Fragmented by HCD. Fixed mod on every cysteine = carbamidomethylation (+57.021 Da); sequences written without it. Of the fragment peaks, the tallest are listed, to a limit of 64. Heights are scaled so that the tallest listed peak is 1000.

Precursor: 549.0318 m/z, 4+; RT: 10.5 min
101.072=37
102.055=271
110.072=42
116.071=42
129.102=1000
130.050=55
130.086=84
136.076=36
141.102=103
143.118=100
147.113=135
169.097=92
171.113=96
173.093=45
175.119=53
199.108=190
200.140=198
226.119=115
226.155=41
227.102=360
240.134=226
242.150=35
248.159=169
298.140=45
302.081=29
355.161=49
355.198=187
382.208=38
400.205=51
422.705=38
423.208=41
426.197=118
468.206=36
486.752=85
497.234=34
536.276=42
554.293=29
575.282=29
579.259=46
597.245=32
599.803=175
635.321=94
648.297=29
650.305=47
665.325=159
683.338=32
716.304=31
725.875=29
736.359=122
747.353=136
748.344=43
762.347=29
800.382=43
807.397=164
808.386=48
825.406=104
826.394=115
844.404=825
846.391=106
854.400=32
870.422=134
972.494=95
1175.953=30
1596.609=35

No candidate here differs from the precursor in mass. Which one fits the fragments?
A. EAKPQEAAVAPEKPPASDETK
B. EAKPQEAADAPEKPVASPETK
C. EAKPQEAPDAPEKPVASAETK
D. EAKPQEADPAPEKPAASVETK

Which one? A, EAKPQEAAVAPEKPPASDETK. Series b and y, matched ions: 15 for A, 5 for B, 4 for C and 4 for D.

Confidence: firm
Identified fragments:
y1	147.113
y2	248.159
y5	579.259
y6	650.305
y7	747.353
y8	844.404
y8²⁺	422.705
y9	972.494
y9²⁺	486.752
y11²⁺	599.803
y11³⁺	400.205
y12²⁺	635.321
b5	554.293
b6	683.338
b8	825.406
y1-H2O	129.102
y1-NH3	130.086
y2-NH3²⁺	116.071
y8-H2O	826.394
b5-H2O	536.276
b6-H2O	665.325
b7-H2O	736.359
b8-H2O	807.397
b8-NH3	808.386
a1	102.055
a2	173.093
AP-CO internal	141.102
AV-CO internal	143.118
AP internal	169.097
AV internal	171.113
PE-CO internal	199.108
AK internal	200.140
PQ internal	226.119
KP internal	226.155
PE internal	227.102
AAV internal	242.150
APE internal	298.140
PQE internal	355.161
PEK internal	355.198
PQEA internal	426.197
PPASD internal	468.206
PQEAA internal	497.234
imm Q	101.072
y8²⁺+i	423.208